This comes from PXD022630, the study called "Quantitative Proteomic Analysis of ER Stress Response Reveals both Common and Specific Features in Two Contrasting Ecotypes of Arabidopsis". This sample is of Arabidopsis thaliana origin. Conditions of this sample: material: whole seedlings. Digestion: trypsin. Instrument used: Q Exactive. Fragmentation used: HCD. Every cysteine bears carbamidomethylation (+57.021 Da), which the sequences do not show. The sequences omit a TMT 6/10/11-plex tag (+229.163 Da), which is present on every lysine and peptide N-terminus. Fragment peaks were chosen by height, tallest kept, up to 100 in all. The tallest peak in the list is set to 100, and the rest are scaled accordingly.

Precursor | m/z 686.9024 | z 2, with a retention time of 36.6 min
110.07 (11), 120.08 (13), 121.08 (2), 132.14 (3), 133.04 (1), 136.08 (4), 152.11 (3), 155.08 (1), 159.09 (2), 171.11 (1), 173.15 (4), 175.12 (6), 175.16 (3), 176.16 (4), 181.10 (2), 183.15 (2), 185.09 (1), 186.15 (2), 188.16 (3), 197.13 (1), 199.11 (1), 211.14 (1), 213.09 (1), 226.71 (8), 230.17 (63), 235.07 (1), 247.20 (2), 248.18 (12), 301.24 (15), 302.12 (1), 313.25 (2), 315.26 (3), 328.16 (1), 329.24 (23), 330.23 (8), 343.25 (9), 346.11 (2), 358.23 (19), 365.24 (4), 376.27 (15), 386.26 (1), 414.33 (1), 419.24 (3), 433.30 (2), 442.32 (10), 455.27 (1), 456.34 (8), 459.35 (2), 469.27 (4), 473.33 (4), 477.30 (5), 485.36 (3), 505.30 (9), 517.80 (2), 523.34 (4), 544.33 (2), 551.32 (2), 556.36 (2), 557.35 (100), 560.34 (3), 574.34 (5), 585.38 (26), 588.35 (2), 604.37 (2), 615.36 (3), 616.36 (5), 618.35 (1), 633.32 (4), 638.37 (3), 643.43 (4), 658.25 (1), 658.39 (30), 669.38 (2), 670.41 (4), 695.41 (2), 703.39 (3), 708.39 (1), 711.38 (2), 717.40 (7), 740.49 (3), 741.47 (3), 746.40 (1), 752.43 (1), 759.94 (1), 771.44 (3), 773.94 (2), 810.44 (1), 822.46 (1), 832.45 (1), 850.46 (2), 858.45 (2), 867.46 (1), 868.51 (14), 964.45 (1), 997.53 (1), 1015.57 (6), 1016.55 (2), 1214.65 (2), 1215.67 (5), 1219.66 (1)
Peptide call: QFPTFFK
Match confidence: high, 99%
Elemental formula: C63[13C]8H103N11[15N]2O14 | Mass error: -3.9 ppm | Cleavages seen: 6 of 6 | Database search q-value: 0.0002 | Order taken from the database: none
Peak assignments: 120.08 (Imm-F); 121.08 (Imm-F iso1); 230.17 (intact tag); 330.23 (a1); 358.23 (b1); 376.27 (y1); 477.30 (a2); 505.30 (b2); 523.34 (y2); 670.41 (y3); 703.39 (b4); 771.44 (y4); 822.46 (a5); 832.45 (b5-18); 850.46 (b5); 868.51 (y5); 997.53 (b6); 1015.57 (y6)